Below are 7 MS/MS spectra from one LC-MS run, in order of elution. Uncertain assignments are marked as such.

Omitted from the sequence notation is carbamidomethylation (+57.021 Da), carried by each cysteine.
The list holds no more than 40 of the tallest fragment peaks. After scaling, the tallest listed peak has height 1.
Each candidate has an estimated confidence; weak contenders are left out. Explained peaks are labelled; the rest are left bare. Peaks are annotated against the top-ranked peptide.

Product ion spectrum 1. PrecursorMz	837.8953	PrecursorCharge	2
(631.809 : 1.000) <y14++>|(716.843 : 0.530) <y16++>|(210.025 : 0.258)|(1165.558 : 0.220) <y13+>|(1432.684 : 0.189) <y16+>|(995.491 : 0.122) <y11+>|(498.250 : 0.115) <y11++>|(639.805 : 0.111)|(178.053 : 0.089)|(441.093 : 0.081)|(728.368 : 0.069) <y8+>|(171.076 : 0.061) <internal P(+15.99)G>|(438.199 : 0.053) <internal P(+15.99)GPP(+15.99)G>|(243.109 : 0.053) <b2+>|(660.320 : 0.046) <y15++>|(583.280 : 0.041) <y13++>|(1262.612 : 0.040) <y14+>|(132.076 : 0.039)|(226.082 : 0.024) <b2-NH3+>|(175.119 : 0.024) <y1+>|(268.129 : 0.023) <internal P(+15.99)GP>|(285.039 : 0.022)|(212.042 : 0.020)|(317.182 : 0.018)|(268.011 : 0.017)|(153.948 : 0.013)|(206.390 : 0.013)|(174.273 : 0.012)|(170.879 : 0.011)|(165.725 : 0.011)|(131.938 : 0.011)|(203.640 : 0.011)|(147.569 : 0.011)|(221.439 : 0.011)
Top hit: NQP(+15.99)GPP(+15.99)GPP(+15.99)GPP(+15.99)GSAGAR (35%); something unlisted (65%)
Observed mass: 1673.776 Da

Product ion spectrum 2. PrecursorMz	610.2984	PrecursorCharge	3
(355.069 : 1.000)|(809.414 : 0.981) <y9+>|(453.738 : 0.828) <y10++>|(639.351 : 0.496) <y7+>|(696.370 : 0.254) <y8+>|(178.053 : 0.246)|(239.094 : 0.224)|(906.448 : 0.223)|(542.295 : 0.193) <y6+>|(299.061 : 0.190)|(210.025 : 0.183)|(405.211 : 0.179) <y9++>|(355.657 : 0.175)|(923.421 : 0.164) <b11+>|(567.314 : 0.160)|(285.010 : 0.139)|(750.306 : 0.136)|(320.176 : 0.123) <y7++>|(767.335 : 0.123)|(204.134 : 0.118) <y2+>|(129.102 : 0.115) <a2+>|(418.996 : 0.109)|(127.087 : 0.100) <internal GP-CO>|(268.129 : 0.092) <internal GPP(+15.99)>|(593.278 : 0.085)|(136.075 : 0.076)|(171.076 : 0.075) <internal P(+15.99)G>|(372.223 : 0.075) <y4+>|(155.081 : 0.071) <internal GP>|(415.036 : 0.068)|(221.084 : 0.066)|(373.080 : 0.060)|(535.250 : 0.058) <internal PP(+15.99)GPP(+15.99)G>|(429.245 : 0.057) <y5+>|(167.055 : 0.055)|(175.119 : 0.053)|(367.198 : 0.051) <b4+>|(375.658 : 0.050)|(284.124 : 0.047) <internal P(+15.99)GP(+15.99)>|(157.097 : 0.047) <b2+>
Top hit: VGPP(+15.99)GP(+15.99)SGNAGPP(+15.99)GPP(+15.99)GPAGK (45%); VGP(+15.99)P(+15.99)GPSGNAGPP(+15.99)GPP(+15.99)GPAGK (25%); something unlisted (30%)
Observed mass: 1827.873 Da

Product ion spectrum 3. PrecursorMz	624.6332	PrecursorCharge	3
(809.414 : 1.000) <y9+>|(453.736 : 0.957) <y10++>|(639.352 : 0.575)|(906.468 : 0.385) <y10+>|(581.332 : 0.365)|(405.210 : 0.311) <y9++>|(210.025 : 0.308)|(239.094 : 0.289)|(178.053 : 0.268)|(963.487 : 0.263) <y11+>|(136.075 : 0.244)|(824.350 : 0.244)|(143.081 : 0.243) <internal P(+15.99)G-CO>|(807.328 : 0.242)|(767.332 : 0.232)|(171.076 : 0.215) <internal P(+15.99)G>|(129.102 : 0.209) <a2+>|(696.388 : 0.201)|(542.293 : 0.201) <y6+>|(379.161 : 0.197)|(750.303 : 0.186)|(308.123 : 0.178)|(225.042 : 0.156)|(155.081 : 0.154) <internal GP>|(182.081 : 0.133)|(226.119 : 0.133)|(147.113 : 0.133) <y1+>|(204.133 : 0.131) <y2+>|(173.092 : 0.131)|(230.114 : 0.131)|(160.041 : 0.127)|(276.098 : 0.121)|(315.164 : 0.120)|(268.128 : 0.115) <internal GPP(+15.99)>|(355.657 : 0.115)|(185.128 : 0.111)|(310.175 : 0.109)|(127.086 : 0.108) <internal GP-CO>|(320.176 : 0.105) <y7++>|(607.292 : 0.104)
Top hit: VGPP(+15.99)GSNGNP(+15.99)GPP(+15.99)GPPGPSGK (25%); something unlisted (75%)
Observed mass: 1870.878 Da

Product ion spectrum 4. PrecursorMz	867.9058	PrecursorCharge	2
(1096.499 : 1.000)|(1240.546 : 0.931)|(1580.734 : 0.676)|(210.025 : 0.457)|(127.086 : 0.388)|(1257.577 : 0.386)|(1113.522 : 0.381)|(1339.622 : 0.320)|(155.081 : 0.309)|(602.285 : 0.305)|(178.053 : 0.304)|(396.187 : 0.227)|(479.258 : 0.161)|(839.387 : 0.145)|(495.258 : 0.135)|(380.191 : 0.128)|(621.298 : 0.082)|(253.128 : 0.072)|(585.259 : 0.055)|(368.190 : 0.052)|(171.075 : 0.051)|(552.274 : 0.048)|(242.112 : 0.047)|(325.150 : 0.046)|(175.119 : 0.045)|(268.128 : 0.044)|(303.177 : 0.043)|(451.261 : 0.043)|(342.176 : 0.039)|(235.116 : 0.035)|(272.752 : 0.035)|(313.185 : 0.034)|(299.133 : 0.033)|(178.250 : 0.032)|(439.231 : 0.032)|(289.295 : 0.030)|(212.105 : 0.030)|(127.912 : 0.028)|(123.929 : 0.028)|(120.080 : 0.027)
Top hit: unknown
Observed mass: 1733.797 Da

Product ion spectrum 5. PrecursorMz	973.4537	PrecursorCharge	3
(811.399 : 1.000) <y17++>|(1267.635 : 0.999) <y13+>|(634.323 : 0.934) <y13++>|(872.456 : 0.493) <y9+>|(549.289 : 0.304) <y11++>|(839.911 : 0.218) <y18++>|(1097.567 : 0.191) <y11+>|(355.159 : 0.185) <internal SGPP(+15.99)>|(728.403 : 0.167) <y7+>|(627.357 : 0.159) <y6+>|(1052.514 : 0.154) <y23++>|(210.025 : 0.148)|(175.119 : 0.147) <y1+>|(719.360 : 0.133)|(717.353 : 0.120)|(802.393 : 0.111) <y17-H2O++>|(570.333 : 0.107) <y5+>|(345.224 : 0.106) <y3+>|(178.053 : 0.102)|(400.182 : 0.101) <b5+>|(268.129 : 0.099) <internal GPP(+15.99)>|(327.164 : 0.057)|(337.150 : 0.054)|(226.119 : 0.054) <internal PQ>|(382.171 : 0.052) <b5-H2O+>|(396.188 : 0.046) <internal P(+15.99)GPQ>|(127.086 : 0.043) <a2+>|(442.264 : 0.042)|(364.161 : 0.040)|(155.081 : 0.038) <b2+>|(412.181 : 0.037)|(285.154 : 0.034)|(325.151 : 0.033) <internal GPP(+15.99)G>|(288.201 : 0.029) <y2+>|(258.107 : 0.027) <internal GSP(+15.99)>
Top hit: GPTGSP(+15.99)GTSGPP(+15.99)GSAGPP(+15.99)GSP(+15.99)GPQGSTGPQGIR (35%); something unlisted (65%)
Observed mass: 2917.339 Da

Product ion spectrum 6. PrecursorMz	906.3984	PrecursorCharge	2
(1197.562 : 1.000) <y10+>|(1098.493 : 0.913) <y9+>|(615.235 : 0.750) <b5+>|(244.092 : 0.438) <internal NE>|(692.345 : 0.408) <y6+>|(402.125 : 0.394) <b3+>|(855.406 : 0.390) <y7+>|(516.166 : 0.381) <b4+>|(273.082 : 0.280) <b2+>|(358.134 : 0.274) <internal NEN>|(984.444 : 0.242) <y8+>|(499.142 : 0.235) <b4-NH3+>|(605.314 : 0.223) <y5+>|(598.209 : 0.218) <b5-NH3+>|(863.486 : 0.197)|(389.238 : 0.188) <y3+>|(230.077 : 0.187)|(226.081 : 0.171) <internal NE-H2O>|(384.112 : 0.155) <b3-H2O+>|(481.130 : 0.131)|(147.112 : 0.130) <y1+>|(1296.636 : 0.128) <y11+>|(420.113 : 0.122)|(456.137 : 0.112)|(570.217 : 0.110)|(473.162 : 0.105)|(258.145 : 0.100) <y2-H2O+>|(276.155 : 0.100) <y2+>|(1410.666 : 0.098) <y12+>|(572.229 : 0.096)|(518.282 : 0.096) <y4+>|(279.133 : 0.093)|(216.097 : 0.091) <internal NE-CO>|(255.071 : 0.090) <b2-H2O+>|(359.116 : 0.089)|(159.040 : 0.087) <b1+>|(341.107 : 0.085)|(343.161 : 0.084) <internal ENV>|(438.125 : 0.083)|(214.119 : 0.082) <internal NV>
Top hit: (+43.01)-DNENVVNEYSSELEK (80%); something unlisted (20%)
Observed mass: 1810.782 Da

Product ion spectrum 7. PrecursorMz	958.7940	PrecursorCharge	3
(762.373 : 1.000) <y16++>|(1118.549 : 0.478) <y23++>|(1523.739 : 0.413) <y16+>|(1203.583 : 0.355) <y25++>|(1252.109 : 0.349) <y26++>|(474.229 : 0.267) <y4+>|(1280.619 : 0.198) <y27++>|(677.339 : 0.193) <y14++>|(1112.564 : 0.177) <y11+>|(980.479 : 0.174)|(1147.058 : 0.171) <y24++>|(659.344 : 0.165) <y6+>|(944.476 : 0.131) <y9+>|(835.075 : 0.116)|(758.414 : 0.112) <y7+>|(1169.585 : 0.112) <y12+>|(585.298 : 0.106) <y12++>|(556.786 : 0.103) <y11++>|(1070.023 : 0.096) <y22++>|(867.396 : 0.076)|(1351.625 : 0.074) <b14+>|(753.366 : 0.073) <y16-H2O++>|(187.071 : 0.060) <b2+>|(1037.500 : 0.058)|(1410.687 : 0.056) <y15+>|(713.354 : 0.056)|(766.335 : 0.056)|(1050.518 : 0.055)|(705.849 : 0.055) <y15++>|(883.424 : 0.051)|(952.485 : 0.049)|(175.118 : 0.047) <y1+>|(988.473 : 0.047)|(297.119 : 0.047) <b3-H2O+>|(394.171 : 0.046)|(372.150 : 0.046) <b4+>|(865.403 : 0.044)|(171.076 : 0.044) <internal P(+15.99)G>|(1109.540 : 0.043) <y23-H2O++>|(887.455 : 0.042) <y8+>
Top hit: GEQGPP(+15.99)GPP(+15.99)GFQGLP(+15.99)GPSGPAGEVGKP(+15.99)GER (75%); something unlisted (25%)
Observed mass: 2873.360 Da

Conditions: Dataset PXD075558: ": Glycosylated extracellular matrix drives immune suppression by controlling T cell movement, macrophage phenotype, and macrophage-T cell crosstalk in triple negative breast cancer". The sample comes from Homo sapiens. The peptides result from digestion with trypsin. Which instrument? Q Exactive.